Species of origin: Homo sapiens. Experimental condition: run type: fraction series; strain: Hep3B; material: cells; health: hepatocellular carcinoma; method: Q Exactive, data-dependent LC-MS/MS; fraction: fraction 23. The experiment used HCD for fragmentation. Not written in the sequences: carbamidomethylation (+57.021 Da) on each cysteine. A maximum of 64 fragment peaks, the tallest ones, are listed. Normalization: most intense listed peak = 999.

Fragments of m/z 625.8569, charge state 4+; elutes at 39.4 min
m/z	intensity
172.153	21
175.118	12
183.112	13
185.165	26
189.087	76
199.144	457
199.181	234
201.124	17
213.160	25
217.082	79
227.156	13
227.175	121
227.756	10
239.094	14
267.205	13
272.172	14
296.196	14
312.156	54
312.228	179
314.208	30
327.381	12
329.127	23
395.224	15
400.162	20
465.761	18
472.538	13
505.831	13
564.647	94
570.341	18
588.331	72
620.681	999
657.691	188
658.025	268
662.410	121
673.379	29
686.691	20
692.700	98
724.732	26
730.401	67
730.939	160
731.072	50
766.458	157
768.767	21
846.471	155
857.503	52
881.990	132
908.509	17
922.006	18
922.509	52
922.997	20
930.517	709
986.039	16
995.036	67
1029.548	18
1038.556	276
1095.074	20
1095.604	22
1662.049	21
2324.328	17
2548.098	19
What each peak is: 175.118 y1, 272.172 y2, 505.831 y9++, 662.410 y12++, 730.939 y13++, 766.458 y14++, 846.471 y15++, 564.647 y15+++, 881.990 y16++, 588.331 y16+++, 930.517 y17++, 620.681 y17+++, 995.036 y18++, 1038.556 y19++, 692.700 y19+++, 730.401 y20+++, 199.144 b2, 312.228 b3, 922.006 y17-NH3++, 986.039 y18-H2O++, 1029.548 y19-H2O++, 183.112 internal-LS-H2O, 185.165 internal-VL-CO, 189.087 internal-SE-CO, 199.181 internal-LL-CO, 201.124 internal-LS, 213.160 internal-VL, 217.082 internal-SE, 227.175 internal-LL, 296.196 internal-LLS-H2O, 314.208 internal-LLS, 329.127 internal-PAC, 400.162 internal-PACA
Best candidate: VVLLSEPACAHALEALATLLRPR
Confidence: very high
Next best: -
Modified residues: only the fixed ones | Calculated mass: 2499.3995 Da | Precursor mass error: -0.4 ppm | Bond coverage: 13 of 22 | Protein match: 2-(3-amino-3-carboxypropyl)histidine synthase subunit 2 (DPH2, Q9BQC3) | Protein positions: 149-171 | Taxon: Homo sapiens